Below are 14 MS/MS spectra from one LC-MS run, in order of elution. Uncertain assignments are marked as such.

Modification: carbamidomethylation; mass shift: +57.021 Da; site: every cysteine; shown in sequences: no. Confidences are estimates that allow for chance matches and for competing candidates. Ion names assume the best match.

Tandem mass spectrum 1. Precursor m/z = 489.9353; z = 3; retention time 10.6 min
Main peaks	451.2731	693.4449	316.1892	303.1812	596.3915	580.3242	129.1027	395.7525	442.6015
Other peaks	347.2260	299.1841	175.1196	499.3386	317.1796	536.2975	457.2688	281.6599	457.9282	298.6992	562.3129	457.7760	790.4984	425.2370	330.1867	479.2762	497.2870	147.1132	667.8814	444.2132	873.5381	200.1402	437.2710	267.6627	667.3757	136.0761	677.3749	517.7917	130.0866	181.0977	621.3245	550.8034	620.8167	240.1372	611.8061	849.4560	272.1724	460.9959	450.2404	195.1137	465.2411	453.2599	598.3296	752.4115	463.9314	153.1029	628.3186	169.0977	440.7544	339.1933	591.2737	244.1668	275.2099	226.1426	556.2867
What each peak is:
mz,ion
175.1196,y1
499.3386,y4
596.3915,y5
298.6992,y5²⁺
693.4449,y6
347.2260,y6²⁺
790.4984,y7
395.7525,y7²⁺
299.1841,b3
497.2870,b5
873.5381,y8-H3PO4
437.2710,y8-H3PO4²⁺
479.2762,b5-H2O
580.3242,b6-H3PO4
677.3749,b7-H3PO4
339.1933,b7-H3PO4²⁺
169.0977,int AP
195.1137,int PP
240.1372,int AAP
Proposed peptides:
#1 RAAPTT(ph)PPPPVKR (very high)
Precursor mass error: +5.6 ppm
Protein: NCK-interacting protein with SH3 domain (Nckipsd, Q9ESJ4)
Stretches of unproven order: R1-A3, P4-T5, P10-K12

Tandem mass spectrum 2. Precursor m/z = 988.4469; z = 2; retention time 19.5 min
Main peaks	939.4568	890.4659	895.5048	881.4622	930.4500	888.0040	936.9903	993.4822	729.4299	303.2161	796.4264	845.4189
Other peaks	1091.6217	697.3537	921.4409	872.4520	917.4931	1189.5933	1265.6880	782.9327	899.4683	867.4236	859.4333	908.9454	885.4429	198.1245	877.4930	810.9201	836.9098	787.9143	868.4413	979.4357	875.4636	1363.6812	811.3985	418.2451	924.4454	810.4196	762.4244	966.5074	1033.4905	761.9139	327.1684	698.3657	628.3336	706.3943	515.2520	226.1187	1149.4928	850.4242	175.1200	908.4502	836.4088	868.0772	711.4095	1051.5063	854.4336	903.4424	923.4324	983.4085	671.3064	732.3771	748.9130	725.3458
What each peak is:
mz,ion
303.2161,y2
418.2451,y3
729.4299,y6
993.4822,y8
1189.5933,y10
1363.6812,y12
810.9201,y14²⁺
983.4085,b9
711.4095,y6-H2O
895.5048,y8-H3PO4
1091.6217,y10-H3PO4
1265.6880,y12-H3PO4
761.9139,y14-H3PO4²⁺
845.4189,y15-H3PO4²⁺
515.2520,b5-H3PO4
885.4429,b9-H3PO4
1149.4928,b11-H3PO4
939.4568,prec-H3PO4²⁺
979.4357,prec-H2O²⁺
Proposed peptides:
#1 TSS(ph)KESSPVPS(ph)PTLDRK (moderate)
#2 T(ph)SSKESSPVPS(ph)PTLDRK (very low)
#3 TS(ph)SKESSPVPS(ph)PTLDRK (very low)
Same sequence; the site is what is uncertain.
Protein: Spectrin beta chain, non-erythrocytic 1 (Sptbn1, Q62261)

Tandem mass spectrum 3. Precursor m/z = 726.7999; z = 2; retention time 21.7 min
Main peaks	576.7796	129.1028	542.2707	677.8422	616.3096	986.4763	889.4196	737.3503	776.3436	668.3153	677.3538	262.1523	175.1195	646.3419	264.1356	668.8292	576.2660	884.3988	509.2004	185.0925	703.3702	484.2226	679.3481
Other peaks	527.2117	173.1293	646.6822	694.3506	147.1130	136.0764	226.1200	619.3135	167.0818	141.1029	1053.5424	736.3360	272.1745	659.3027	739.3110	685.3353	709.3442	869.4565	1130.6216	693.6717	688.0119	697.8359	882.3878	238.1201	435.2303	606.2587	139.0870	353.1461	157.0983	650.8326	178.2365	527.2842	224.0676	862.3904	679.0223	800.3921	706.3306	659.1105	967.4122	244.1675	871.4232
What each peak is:
mz,ion
175.1195,y1
262.1523,y2
616.3096,y6
776.3436,y7
889.4196,y8
986.4763,y9
542.2707,y10²⁺
871.4232,y8-H2O
576.7796,y11-H3PO4²⁺
739.3110,b7-H3PO4
Proposed peptides:
#1 SDS(ph)PPLCPAADSR (high)
Precursor mass error: +6.9 ppm
Protein: Pro-neuregulin-2, membrane-bound isoform (Nrg2, P56974)
Stretches of unproven order: S1-S3, P8-D11

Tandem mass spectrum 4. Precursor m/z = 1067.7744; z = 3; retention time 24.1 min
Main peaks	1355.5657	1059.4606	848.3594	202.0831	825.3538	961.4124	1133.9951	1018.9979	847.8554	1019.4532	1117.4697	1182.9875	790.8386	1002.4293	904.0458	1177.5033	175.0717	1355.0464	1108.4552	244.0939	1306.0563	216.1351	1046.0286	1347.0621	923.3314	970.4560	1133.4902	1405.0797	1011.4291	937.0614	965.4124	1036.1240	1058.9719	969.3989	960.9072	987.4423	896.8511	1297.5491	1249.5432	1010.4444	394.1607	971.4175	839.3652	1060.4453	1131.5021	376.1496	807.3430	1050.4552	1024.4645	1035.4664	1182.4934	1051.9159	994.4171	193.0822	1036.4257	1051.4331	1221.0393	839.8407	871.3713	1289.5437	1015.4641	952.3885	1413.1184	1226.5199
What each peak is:
mz,ion
193.0822,y2
394.1607,y4
969.3989,y10
216.1351,b2
923.3314,b8
839.8407,b15²⁺
896.8511,b16²⁺
1182.4934,b21²⁺
1355.0464,b25²⁺
175.0717,y2-H2O
376.1496,y4-H2O
952.3885,y10-NH3
1131.5021,y22-NH3²⁺
825.3538,b8-H3PO4
1050.4552,b10-H3PO4
790.8386,b15-H3PO4²⁺
847.8554,b16-H3PO4²⁺
960.9072,b18-H3PO4²⁺
1011.4291,b19-H3PO4²⁺
1051.4331,b19-H2O²⁺
1051.9159,b19-NH3²⁺
1108.4552,b20-NH3²⁺
1133.4902,b21-H3PO4²⁺
1306.0563,b25-H3PO4²⁺
848.3594,b16-H3PO4²⁺ isotope
961.4124,b18-H3PO4²⁺ isotope
1133.9951,b21-H3PO4²⁺ isotope
1182.9875,b21²⁺ isotope
Proposed peptides:
#1 SKS(ph)DNSSHPQKDDGDNPETIMSSGNVNSSS (very low)
#2 SKSDNS(ph)SHPQKDDGDNPETIMSSGNVNSSS (very low)
#3 SKSDNSS(ph)HPQKDDGDNPETIMSSGNVNSSS (very low)
Same sequence; the site is what is uncertain.
Protein: Sphingosine 1-phosphate receptor 1 (S1pr1, O08530)

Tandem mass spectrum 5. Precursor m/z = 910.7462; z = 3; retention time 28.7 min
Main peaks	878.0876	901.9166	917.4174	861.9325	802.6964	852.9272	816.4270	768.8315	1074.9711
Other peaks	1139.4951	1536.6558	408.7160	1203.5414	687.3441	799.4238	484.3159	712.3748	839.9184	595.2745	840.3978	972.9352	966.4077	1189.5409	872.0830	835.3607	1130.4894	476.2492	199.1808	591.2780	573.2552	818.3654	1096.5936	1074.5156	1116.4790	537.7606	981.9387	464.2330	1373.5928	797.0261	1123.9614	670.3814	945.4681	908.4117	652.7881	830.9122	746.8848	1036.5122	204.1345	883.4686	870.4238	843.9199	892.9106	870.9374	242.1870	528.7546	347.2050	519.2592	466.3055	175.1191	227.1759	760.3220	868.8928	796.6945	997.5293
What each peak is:
mz,ion
175.1191,y1
347.2050,y3
476.2492,y4
591.2780,y5
816.4270,y7
408.7160,y7²⁺
945.4681,y8
1074.5156,y9
537.7606,y9²⁺
1189.5409,y10
595.2745,y10²⁺
652.7881,y11²⁺
966.4077,y16²⁺
1123.9614,y19²⁺
835.3607,y21³⁺
227.1759,b2
484.3159,b4
670.3814,b6
799.4238,b7
997.5293,b9
1096.5936,b10
464.2330,y8-H2O²⁺
528.7546,y9-H2O²⁺
1373.5928,y12-H3PO4
1536.6558,y13-H3PO4
768.8315,y13-H3PO4²⁺
818.3654,y14-H3PO4²⁺
868.8928,y15-H3PO4²⁺
917.4174,y16-H3PO4²⁺
981.9387,y17-H3PO4²⁺
1074.9711,y19-H3PO4²⁺
1139.4951,y20-H3PO4²⁺
1203.5414,y21-H3PO4²⁺
466.3055,b4-H2O
199.1808,a2
878.0876,prec-H3PO4³⁺
242.1870,int LK
Proposed peptides:
#1 LLKEGEEPTVYS(ph)DDEEPKDETAR (very high)
Precursor mass error: +7.7 ppm
Protein: Membrane-associated progesterone receptor component 1 (Pgrmc1, O55022)
Stretches of unproven order: K3-E4, G5-E6, P8-T9, Y11-S12, P17-K18, T21-A22

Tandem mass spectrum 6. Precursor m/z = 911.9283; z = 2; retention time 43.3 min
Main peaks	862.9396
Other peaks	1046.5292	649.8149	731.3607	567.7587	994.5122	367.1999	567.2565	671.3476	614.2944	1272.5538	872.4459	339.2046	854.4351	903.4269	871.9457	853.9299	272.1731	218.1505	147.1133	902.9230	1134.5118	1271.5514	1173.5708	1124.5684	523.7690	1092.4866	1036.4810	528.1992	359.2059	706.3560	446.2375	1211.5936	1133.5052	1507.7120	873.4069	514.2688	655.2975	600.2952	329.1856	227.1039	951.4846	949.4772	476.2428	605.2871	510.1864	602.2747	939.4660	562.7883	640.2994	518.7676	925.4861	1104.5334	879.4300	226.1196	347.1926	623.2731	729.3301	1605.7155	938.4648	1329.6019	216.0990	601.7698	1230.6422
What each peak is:
mz,ion
147.1133,y1
218.1505,y2
347.1926,y3
476.2428,y4
731.3607,y7
655.2975,y12²⁺
367.1999,b4
514.2688,b5
925.4861,b9
1092.4866,b10
1605.7155,b15
329.1856,y3-H2O
1124.5684,y11-H3PO4
562.7883,y11-H3PO4²⁺
1211.5936,y12-H3PO4
994.5122,b10-H3PO4
1329.6019,b13-H2O
1507.7120,b15-H3PO4
339.2046,a4
862.9396,prec-H3PO4²⁺
902.9230,prec-H2O²⁺
903.4269,prec-H2O²⁺ isotope
Proposed peptides:
#1 (pyro)-QVGVFSPARS(ph)PGTEEAK (very high)
Precursor mass error: +6.7 ppm
Protein: [F-actin]-monooxygenase MICAL3 (Mical3, Q8CJ19)
Stretches of unproven order: Q1-V4, S6-R9, P11-T13

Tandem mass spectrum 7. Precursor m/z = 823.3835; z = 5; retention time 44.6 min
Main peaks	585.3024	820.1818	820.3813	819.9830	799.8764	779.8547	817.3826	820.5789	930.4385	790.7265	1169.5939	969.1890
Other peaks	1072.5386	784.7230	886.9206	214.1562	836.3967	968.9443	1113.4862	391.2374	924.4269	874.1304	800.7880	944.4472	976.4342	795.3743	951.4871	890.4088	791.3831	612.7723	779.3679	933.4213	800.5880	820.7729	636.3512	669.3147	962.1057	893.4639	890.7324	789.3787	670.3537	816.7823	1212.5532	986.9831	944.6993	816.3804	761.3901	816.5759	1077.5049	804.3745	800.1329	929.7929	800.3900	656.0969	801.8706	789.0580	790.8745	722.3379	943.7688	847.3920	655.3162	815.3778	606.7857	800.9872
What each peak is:
mz,ion
391.2374,y3
1072.5386,y8
1169.5939,y9
585.3024,y9²⁺
214.1562,a2
819.9830,prec-NH3⁵⁺
820.1818,prec-NH3⁵⁺ isotope
820.3813,prec-NH3⁵⁺ 2nd isotope
820.5789,prec-NH3⁵⁺ 3rd isotope
Proposed peptides:
#1 QIAQS(ph)KEDDDVIVNKPHVSDEEEEEPPFYHHPFK (very low)
#2 QIAQSKEDDDVIVNKPHVS(ph)DEEEEEPPFYHHPFK (very low)
Same sequence; the site is what is uncertain.

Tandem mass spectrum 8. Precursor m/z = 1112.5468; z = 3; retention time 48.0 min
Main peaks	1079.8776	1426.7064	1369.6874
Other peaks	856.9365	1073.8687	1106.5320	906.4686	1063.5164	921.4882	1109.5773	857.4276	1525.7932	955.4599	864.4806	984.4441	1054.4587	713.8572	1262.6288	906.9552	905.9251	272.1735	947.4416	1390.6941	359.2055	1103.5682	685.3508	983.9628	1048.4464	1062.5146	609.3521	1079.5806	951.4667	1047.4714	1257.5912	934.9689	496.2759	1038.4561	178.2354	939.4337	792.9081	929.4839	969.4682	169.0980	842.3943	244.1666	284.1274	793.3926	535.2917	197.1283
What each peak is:
mz,ion
272.1735,y2
359.2055,y3
609.3521,y5
864.4806,y8
921.4882,y9
1109.5773,y11
1369.6874,y13
685.3508,y13²⁺
1426.7064,y14
713.8572,y14²⁺
1525.7932,y15
1390.6941,y27²⁺
969.4682,b7
905.9251,b16²⁺
955.4599,b17²⁺
983.9628,b18²⁺
1062.5146,y21-H2O²⁺
951.4667,b7-H2O
792.9081,b15-H3PO4²⁺
856.9365,b16-H3PO4²⁺
906.4686,b17-H3PO4²⁺
934.9689,b18-H3PO4²⁺
1079.8776,prec-H3PO4³⁺
1106.5320,prec-H2O³⁺
169.0980,int PA
Proposed peptides:
#1 KFS(ph)LQERPAGSCLGAQVGPYSTGPASHISPR (moderate)
#2 KFSLQERPAGS(ph)CLGAQVGPYSTGPASHISPR (very low)
Same sequence; the site is what is uncertain.
Protein: Calcium/calmodulin-dependent protein kinase kinase 1 (Camkk1, Q8VBY2)

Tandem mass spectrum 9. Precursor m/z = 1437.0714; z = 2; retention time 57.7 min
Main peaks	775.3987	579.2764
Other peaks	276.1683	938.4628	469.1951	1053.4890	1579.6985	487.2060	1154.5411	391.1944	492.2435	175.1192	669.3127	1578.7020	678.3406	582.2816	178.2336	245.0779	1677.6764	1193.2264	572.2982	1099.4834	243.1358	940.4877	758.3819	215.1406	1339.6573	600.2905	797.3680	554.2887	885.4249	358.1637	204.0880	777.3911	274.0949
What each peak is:
mz,ion
175.1192,y1
276.1683,y2
391.1944,y3
492.2435,y4
579.2764,y5
678.3406,y6
775.3987,y7
938.4628,y8
1053.4890,y9
1154.5411,y10
243.1358,b2
487.2060,b4
600.2905,b5
1578.7020,y14-H3PO4
469.1951,b4-H2O
582.2816,b5-H2O
669.3127,b6-H2O
797.3680,b7-H2O
215.1406,a2
572.2982,a5
245.0779,int ED
358.1637,int IED
1579.6985,y14-H3PO4 isotope
Proposed peptides:
#1 EIEDLSQSQS(ph)PES(ph)ETDYPVSTDTR (moderate)
#2 EIEDLSQS(ph)QSPES(ph)ETDYPVSTDTR (very low)
#3 EIEDLS(ph)QSQSPES(ph)ETDYPVSTDTR (very low)
Same sequence; the site is what is uncertain.
Protein: Neurobeachin (Nbea, Q9EPN1)

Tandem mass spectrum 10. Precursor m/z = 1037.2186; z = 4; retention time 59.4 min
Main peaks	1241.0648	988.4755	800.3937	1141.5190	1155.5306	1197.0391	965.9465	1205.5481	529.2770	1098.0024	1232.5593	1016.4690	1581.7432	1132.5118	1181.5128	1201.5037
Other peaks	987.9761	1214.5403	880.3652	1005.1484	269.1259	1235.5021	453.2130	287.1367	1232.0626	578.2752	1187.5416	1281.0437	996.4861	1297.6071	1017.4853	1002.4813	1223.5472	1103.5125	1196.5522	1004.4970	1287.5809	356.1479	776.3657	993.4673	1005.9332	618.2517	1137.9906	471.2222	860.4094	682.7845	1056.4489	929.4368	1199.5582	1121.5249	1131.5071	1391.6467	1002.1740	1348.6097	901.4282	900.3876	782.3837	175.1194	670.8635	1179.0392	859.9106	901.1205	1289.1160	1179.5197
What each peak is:
mz,ion
175.1194,y1
529.2770,y4
800.3937,y7
929.4368,y8
1155.5306,y10
578.2752,y10²⁺
1581.7432,y14
859.9106,y15²⁺
965.9465,y17²⁺
1016.4690,y18²⁺
1098.0024,y19²⁺
1141.5190,y20²⁺
1205.5481,y21²⁺
1241.0648,y22²⁺
1297.6071,y23²⁺
1391.6467,y25²⁺
287.1367,b3
471.2222,b5
993.4673,b10
1121.5249,b12
782.3837,y7-H2O
1132.5118,y20-H2O²⁺
1196.5522,y21-H2O²⁺
1197.0391,y21-NH3²⁺
1232.0626,y22-H2O²⁺
1232.5593,y22-NH3²⁺
269.1259,b3-H2O
453.2130,b5-H2O
1103.5125,b12-H2O
356.1479,int PEE
860.4094,y15²⁺ isotope
Proposed peptides:
#1 ASQPSPPAQEAGY(ph)STLAQSYTPDHPSELPEEPSSPQER (moderate)
#2 ASQPSPPAQEAGYS(ph)TLAQSYTPDHPSELPEEPSSPQER (very low)
Same sequence; the site is what is uncertain.
Protein: Microtubule-associated protein 2 (Map2, P20357)

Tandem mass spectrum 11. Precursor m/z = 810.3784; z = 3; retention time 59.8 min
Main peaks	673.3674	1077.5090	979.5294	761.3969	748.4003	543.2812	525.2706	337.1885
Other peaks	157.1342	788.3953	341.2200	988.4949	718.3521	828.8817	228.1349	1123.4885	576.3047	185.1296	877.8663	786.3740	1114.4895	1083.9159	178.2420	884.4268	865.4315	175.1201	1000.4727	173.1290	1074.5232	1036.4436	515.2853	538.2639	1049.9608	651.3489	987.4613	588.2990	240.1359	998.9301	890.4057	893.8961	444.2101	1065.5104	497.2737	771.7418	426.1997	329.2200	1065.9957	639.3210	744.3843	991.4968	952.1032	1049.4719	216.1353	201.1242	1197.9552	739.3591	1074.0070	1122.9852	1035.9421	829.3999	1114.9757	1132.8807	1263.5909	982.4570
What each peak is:
mz,ion
175.1201,y1
576.3047,y5
673.3674,y6
337.1885,y6²⁺
788.3953,y7
988.4949,y9
877.8663,y16²⁺
998.9301,y18²⁺
1049.4719,y19²⁺
1122.9852,y20²⁺
185.1296,b2
828.8817,y16-H3PO4²⁺
1000.4727,y19-H3PO4²⁺
1074.0070,y20-H3PO4²⁺
1114.4895,y20-NH3²⁺
829.3999,b8-H2O
157.1342,a2
444.2101,int QSLD
1123.4885,y20²⁺ isotope
Proposed peptides:
#1 ALFTLEDGDS(ph)PSQSLDPGESKR (moderate)
#2 ALFTLEDGDSPS(ph)QSLDPGESKR (very low)
Same sequence; the site is what is uncertain.
Protein: Ribosomal protein S6 kinase delta-1 (Rps6kc1, Q8BLK9)

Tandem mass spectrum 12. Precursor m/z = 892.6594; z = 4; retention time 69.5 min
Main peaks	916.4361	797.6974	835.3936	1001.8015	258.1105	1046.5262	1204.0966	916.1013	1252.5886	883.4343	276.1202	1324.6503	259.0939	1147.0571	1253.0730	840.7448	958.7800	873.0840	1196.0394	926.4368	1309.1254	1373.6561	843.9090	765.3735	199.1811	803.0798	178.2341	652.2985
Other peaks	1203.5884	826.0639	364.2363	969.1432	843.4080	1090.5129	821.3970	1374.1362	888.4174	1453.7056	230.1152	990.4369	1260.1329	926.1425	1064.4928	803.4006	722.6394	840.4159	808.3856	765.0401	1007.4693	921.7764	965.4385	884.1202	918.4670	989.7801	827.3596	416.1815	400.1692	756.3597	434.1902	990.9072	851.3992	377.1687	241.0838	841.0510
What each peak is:
mz,ion
276.1202,y2
377.1687,y3
434.1902,y4
364.2363,b3
1196.0394,b20²⁺
797.6974,b20³⁺
1252.5886,b21²⁺
835.3936,b21³⁺
1309.1254,b22²⁺
873.0840,b22³⁺
1373.6561,b23²⁺
916.1013,b23³⁺
958.7800,b24³⁺
1001.8015,b25³⁺
1064.4928,b27³⁺
258.1105,y2-H2O
259.0939,y2-NH3
416.1815,y4-H2O
1147.0571,b20-H3PO4²⁺
1203.5884,b21-H3PO4²⁺
1260.1329,b22-H3PO4²⁺
1324.6503,b23-H3PO4²⁺
199.1811,a2
230.1152,int TQ
916.4361,b23³⁺ isotope
1204.0966,b21-H3PO4²⁺ isotope
Proposed peptides:
#1 LIHEDGIIRPYDRQES(ph)EGSDLLEQEMGTQE (low)
#2 LIHEDGIIRPYDRQESEGS(ph)DLLEQEMGTQE (very low)
Same sequence; the site is what is uncertain.
Protein: Isoform 2 of Intermembrane lipid transfer protein VPS13C (Vps13c, Q8BX70-2)

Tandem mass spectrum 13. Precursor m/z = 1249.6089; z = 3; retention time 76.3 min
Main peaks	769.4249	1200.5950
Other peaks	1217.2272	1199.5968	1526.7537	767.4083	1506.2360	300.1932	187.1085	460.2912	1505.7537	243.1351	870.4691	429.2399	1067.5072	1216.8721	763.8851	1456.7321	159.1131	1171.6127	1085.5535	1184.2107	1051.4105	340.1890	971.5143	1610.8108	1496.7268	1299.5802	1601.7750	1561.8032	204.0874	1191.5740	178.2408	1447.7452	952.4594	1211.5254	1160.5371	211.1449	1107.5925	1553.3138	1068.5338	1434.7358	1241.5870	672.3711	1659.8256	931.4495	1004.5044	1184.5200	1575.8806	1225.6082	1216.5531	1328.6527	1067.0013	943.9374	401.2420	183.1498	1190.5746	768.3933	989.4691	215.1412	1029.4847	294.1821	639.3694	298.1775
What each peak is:
mz,ion
460.2912,y4
672.3711,y6
769.4249,y7
870.4691,y8
971.5143,y9
1085.5535,y10
1199.5968,y11
1328.6527,y12
1526.7537,y14
763.8851,y14²⁺
952.4594,y17²⁺
1659.8256,y30²⁺
187.1085,b2
300.1932,b3
429.2399,b4
639.3694,b6
1575.8806,b15
1068.5338,y10-NH3
943.9374,y17-NH3²⁺
1505.7537,y28-H3PO4²⁺
1610.8108,y30-H3PO4²⁺
1225.6082,b23-H3PO4²⁺
159.1131,a2
401.2420,a4
183.1498,int PL-CO
211.1449,int PL
215.1412,int LT
243.1351,int IE
298.1775,int PVT
340.1890,int IEP
1200.5950,y11 isotope
Proposed peptides:
#1 SVIEPLPVTPTRDVATS(ph)PIS(ph)PTENNTTPPDALTR (moderate)
#2 SVIEPLPVTPTRDVAT(ph)SPIS(ph)PTENNTTPPDALTR (very low)
#3 SVIEPLPVTPTRDVAT(ph)S(ph)PISPTENNTTPPDALTR (very low)
Same sequence; the site is what is uncertain.

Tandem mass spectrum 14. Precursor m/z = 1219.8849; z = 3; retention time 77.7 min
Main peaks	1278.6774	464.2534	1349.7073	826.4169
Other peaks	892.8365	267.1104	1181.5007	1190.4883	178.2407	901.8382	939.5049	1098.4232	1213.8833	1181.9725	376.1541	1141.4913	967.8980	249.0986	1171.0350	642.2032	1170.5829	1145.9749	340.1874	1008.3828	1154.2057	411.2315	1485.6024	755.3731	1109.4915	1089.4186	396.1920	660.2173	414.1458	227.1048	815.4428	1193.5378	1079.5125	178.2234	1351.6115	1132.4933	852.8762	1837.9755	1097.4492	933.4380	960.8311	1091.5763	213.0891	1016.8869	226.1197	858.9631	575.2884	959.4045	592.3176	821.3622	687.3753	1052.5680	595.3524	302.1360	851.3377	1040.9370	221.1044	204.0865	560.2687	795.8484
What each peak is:
mz,ion
464.2534,y4
592.3176,y5
755.3731,y6
826.4169,y7
939.5049,y8
1052.5680,y9
1278.6774,y11
1349.7073,y12
1837.9755,y16
267.1104,b2
414.1458,b3
660.2173,b5
1016.8869,b17²⁺
1098.4232,b18²⁺
1190.4883,b20²⁺
575.2884,y5-NH3
1109.4915,y19-H2O²⁺
249.0986,b2-H2O
642.2032,b5-H2O
901.8382,b15-H2O²⁺
967.8980,b17-H3PO4²⁺
1008.3828,b17-NH3²⁺
1089.4186,b18-H2O²⁺
1145.9749,b19-H2O²⁺
1141.4913,b20-H3PO4²⁺
1181.5007,b20-H2O²⁺
1181.9725,b20-NH3²⁺
1213.8833,prec-H2O³⁺
213.0891,int PD
226.1197,int QP
227.1048,int PE
340.1874,int PEI
376.1541,int PDY
687.3753,int PEIIAY
Proposed peptides:
#1 EHM(ox)MDGVTTRTFCGT(ph)PDYIAPEIIAYQPYGK (low)
#2 EHM(ox)MDGVT(ph)TRTFCGTPDYIAPEIIAYQPYGK (very low)
#3 EHM(ox)MDGVTTRT(ph)FCGTPDYIAPEIIAYQPYGK (very low)
#4 EHM(ox)MDGVTT(ph)RTFCGTPDYIAPEIIAYQPYGK (very low)
Same sequence; the site is what is uncertain.
Protein: Protein kinase C alpha type (Prkca, P20444)

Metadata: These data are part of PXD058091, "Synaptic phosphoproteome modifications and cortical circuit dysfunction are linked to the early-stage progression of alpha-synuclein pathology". The biological material was derived from Mus musculus. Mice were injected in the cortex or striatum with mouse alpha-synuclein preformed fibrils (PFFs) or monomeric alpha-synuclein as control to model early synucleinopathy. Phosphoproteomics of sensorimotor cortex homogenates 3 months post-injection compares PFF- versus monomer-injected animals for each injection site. Sample conditions: strain: C57; material: sensorimotor cortex homogenate; treatment: alpha-synuclein preformed fibrils; time: 3 months post-injection; extract: phosphopeptide enrichment (PolyMAC). The proteins underwent trypsin digestion. Instrument and fragmentation method: Orbitrap Fusion Lumos, HCD.